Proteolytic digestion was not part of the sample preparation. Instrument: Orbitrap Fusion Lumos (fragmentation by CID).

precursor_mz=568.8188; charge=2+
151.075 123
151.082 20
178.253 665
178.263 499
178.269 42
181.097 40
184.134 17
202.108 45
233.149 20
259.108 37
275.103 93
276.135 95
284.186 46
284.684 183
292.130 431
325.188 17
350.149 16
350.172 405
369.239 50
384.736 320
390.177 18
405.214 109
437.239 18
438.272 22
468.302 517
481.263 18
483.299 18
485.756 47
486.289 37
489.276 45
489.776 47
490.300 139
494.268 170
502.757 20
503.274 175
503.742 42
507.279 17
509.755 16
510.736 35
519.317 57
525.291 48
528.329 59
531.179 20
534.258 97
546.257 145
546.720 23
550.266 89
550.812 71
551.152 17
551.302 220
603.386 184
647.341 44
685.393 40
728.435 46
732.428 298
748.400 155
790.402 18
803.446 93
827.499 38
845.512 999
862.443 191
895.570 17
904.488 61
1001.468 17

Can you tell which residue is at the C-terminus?
It is leucine or isoleucine (L/I).

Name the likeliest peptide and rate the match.
#1 YQLELRTTL	99%

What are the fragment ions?
233.15: y2, 275.10: b2-NH3, 292.13: b2, 405.21: b3, 490.30: y4, 494.27: b8-H2O(2+), 503.27: b8(2+), 534.26: b4, 603.39: y5, 647.34: b5, 732.43: y6, 803.45: b6, 827.50: y7-H2O, 845.51: y7, 904.49: b7

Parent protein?
HLA class II histocompatibility antigen, DQ beta 1 chain (HLA-DQB1, P01920), residues 115 to 123.

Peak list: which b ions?
b2, b3, b4, b5, b6, b7 and b8.

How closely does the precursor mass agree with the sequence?
The theoretical m/z is 568.8191, which gives an error of -0.6 ppm.

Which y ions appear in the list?
y2, y4, y5, y6 and y7.